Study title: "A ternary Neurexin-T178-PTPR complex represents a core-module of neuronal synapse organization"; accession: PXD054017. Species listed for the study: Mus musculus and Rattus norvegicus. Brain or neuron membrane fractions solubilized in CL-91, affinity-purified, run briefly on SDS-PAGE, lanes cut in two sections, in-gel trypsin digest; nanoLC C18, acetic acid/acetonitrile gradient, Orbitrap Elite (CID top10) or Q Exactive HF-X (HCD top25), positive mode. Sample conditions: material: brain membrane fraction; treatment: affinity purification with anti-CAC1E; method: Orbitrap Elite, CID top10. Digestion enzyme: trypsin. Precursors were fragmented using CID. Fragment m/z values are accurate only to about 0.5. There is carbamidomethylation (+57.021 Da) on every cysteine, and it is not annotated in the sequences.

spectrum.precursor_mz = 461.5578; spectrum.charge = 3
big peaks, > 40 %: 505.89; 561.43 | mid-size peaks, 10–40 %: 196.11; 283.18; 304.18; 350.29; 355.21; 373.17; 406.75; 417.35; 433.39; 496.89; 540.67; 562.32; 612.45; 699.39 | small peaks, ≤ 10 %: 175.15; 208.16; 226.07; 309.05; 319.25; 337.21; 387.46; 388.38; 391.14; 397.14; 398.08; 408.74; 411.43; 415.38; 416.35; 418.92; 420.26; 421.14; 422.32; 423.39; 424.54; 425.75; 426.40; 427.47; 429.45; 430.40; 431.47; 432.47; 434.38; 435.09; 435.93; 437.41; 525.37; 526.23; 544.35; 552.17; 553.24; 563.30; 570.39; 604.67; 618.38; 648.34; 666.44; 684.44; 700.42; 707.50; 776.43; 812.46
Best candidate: (+27.99)-SKEPTIHEEER
Chance of being right: 0.55
Alternatives: SK(+27.99)EPTIHEEER, 0.20; S(+27.99)KEPTIHEEER, 0.15
Localization is not certain.
Precursor neutral mass: 1381.652 Da
Annotation, taking the likeliest candidate: 175.15: y1 | 304.18: y2 | 350.29: y5++ | 355.21: b3-H2O | 373.17: b3 | 406.75: y6++ | 411.43: b7++ | 433.39: y3 | 434.38: y3 isotope | 496.89: y8-H2O++ | 505.89: y8++ | 540.67: b9++ | 561.43: y9-H2O++ | 562.32: y4 | 563.30: y4 isotope | 570.39: y9++ | 666.44: b6-H2O | 684.44: b6 | 699.39: y5 | 700.42: y5 isotope | 812.46: y6